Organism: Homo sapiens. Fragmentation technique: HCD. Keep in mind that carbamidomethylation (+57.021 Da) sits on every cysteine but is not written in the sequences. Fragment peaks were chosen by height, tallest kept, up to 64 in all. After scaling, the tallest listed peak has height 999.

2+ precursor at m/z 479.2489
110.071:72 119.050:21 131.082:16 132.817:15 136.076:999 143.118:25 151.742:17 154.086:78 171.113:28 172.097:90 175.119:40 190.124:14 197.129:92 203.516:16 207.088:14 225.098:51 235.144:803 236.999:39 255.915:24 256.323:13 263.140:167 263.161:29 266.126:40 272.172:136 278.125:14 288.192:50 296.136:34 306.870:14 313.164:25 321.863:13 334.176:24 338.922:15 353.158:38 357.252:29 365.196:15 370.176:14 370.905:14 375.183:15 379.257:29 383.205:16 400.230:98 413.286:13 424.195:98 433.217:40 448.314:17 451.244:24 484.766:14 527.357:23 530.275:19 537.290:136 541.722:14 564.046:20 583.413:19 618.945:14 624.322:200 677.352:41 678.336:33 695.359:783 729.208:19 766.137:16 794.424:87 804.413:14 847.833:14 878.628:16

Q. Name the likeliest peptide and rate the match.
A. YVASHQPR [99%]

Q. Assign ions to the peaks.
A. 110.071 is immonium H; 136.076 is immonium Y; 143.118 is int VA-CO; 171.113 is int VA; 175.119 is y1; 207.088 is int SH-H2O; 225.098 is int SH; 235.144 is a2; 263.140 is b2; 266.126 is int HQ; 272.172 is y2; 278.125 is int ASH-H2O; 296.136 is int ASH; 334.176 is b3; 353.158 is int SHQ; 383.205 is y3-NH3; 400.230 is y3; 424.195 is int ASHQ; 537.290 is y4; 624.322 is y5; 677.352 is y6-H2O; 678.336 is y6-NH3; 695.359 is y6; 794.424 is y7

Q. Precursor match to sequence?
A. Against the calculated m/z of 479.2487, the error is +0.5 ppm.

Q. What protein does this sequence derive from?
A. Sarcoplasmic reticulum histidine-rich calcium-binding protein (HRC, P23327), residues 390 to 397.

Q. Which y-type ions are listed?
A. y1, y2, y3, y4, y5, y6 and y7.

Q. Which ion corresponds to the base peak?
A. m/z 136.076 is labelled immonium Y, which refers to the immonium ion of tyrosine.